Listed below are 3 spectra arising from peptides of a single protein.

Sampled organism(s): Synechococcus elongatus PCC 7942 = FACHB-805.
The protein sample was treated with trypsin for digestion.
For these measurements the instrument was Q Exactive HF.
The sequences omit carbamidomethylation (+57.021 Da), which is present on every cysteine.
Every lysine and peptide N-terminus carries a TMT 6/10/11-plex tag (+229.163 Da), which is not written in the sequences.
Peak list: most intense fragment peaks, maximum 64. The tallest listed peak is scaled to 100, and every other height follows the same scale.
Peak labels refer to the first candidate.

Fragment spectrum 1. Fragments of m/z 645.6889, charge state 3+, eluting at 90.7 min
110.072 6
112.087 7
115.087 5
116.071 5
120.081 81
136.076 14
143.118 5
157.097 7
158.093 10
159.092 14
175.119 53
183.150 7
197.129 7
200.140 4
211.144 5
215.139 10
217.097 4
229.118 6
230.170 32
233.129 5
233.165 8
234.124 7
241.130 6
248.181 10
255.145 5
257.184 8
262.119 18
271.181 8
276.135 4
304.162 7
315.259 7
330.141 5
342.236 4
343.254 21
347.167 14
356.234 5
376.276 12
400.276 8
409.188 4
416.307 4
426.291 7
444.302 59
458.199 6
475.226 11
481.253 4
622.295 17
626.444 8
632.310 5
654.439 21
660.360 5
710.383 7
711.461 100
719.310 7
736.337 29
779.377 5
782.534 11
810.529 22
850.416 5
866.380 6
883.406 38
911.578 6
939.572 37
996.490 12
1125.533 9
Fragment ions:
- 175.119: y1
- 347.167: y3
- 475.226: y4
- 622.295: y5
- 736.337: y6
- 883.406: y7
- 996.490: y8
- 1125.533: y9
- 343.254: b1
- 444.302: b2
- 654.439: b4
- 711.461: b5
- 810.529: b6
- 939.572: b7
- 158.093: y1-17
- 330.141: y3-17
- 458.199: y4-17
- 719.310: y6-17
- 866.380: y7-17
- 632.310: y11-18(2+)
- 426.291: b2-18
- 315.259: a1
- 416.307: a2
- 626.444: a4
- 782.534: a6
- 911.578: a7
- 157.097: int(GV)
- 183.150: int(PL-28)
- 211.144: int(PL)
- 229.118: int(VE)
- 234.124: int(FN-28)
- 262.119: int(FN)
- 276.135: int(FQ)
- 409.188: int(FNF)
- 112.087: R-17 immonium
- 120.081: F immonium
- 230.170: tag ion
Best match: LTPLGVEIFNFQGDR
Confidence: very high, 99%
Runners-up: -

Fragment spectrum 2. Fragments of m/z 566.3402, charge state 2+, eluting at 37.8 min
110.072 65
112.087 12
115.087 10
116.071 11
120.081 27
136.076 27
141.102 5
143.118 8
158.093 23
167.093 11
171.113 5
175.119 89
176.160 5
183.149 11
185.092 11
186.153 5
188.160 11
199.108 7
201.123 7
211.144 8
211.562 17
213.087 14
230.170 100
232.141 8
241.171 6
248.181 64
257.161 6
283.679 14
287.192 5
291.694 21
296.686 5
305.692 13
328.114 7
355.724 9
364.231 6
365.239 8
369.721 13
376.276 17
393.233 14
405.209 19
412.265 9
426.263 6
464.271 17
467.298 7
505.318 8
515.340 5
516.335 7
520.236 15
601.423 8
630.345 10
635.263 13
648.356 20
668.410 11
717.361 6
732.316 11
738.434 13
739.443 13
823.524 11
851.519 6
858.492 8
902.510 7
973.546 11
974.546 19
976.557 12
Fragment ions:
- 175.119: y1
- 668.410: y6
- 739.443: y7
- 393.233: b1
- 464.271: b2
- 648.356: b4
- 858.492: b6
- 158.093: y1-17
- 257.161: y2-17
- 467.298: y4-17
- 630.345: b4-18
- 365.239: a1
- 112.087: R-17 immonium
- 136.076: Y immonium
- 230.170: tag ion
Best match: YAPSPLVR
Confidence: very high, 99%
Runners-up: -

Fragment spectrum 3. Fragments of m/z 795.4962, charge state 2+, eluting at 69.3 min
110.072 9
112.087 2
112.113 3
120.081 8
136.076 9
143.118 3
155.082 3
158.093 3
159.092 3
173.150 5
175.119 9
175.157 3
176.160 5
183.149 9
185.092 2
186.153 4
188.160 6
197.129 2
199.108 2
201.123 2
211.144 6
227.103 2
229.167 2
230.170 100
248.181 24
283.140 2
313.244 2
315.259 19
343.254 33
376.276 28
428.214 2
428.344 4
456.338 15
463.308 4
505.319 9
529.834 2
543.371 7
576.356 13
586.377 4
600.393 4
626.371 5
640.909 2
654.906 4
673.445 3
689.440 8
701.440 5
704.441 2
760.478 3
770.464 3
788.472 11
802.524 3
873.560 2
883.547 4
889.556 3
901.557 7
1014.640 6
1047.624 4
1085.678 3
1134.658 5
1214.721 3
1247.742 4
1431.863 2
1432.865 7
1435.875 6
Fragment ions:
- 376.276: y1
- 505.319: y2
- 576.356: y3
- 689.440: y4
- 802.524: y5
- 889.556: y6
- 1047.624: y8
- 1134.658: y9
- 1247.742: y10
- 343.254: b1
- 456.338: b2
- 543.371: b3
- 600.393: b4
- 701.440: b5
- 788.472: b6
- 901.557: b7
- 1014.640: b8
- 1085.678: b9
- 1214.721: b10
- 770.464: b6-18
- 883.547: b7-18
- 315.259: a1
- 428.344: a2
- 673.445: a5
- 760.478: a6
- 873.560: a7
- 201.123: int(LS)
- 230.170: tag ion
Best match: LLSGTSLLAEK
Confidence: very high, 99%
Runners-up: -

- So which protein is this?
  Glutamine--fructose-6-phosphate aminotransferase [isomerizing] (glmS, Q31QV3).

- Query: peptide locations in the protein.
  LTPLGVEIFNFQGDR (224-238), LLSGTSLLAEK (245-255), YAPSPLVR (358-365).

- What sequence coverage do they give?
  The coverage comes to 34 of 641 residues, or 5%.